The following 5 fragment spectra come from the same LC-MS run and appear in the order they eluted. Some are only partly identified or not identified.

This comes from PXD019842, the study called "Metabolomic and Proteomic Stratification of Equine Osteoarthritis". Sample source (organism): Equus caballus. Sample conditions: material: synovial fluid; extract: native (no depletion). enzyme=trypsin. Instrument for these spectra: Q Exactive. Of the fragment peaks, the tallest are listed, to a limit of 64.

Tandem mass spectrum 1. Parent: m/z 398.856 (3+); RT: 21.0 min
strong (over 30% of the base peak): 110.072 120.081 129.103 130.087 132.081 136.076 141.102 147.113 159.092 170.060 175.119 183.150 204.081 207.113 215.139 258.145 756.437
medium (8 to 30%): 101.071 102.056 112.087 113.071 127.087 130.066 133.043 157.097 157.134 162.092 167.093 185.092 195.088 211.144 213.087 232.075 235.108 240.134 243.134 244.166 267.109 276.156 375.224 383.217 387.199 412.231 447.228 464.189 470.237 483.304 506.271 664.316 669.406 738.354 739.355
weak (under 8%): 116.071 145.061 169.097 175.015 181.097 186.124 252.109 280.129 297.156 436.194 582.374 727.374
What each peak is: nothing assigned
Putative peptide: no peptide assigned

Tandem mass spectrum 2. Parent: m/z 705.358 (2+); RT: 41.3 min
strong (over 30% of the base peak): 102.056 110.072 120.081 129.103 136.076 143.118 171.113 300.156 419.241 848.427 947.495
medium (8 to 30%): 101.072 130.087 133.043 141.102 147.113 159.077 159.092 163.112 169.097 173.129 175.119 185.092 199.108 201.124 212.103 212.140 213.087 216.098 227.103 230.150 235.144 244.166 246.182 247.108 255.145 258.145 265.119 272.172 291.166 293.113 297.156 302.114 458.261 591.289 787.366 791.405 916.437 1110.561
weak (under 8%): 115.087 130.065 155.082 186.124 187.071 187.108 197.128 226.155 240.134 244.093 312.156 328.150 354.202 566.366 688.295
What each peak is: nothing assigned
Putative peptide: unassigned

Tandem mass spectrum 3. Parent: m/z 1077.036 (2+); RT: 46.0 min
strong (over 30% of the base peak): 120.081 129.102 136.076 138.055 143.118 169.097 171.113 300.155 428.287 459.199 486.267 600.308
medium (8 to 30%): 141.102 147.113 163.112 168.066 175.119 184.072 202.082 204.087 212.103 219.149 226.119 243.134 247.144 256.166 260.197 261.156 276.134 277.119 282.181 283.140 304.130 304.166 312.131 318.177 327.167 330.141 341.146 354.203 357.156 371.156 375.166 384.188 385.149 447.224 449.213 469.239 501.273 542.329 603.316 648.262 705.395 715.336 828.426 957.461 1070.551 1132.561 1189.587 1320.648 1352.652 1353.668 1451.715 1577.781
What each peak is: 486.267 is y5, 120.081 is F immonium, 600.308 is y6, 459.199 is b6-H2O, 129.102 is y1-H2O, 136.076 is Y immonium, 318.177 is y3, 226.119 is int PAG, 147.113 is y1, 1320.648 is y12, 715.336 is y7, 828.426 is y8, 1577.781 is y15, 304.166 is int GFV, 469.239 is y5-NH3, 283.140 is int NPA, 184.072 is b3-H2O, 957.461 is y9, 312.131 is b5-H2O, 330.141 is b5, 1070.551 is y10, 261.156 is y2, 202.082 is b3, 276.134 is int AGF
Putative peptide: GGSAGFVSGLSYLELDNPAGNK - confident, 99%
Elemental formula: C94H145N25O33 | Calculated mass: 2152.0437 Da

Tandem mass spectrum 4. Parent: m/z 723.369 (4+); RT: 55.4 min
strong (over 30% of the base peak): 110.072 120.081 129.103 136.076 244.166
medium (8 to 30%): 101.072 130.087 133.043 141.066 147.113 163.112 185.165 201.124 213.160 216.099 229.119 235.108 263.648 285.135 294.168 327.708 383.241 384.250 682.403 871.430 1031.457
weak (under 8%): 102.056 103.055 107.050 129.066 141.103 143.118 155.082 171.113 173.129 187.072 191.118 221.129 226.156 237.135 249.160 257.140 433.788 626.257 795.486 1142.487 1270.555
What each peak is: nothing assigned
Putative peptide: unknown

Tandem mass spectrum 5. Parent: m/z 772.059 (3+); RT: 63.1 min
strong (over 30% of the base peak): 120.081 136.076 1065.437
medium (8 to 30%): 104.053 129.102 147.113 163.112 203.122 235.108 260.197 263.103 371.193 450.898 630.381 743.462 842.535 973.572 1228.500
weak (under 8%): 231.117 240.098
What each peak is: 136.076 is Y immonium, 1065.437 is b9, 120.081 is F immonium, 371.193 is int IEQ, 147.113 is y1, 743.462 is y6, 1228.500 is b10, 973.572 is y8, 235.108 is int DF-CO, 842.535 is y7, 129.102 is y1-H2O, 630.381 is y5, 263.103 is int DF, 260.197 is y2, 104.053 is M immonium, 203.122 is int MV-CO, 231.117 is int MV
Putative peptide: KELSDDFDDYIMVIEQIIK - probable, 90%
Elemental formula: C104H164N22O35S | Calculated mass: 2313.1450 Da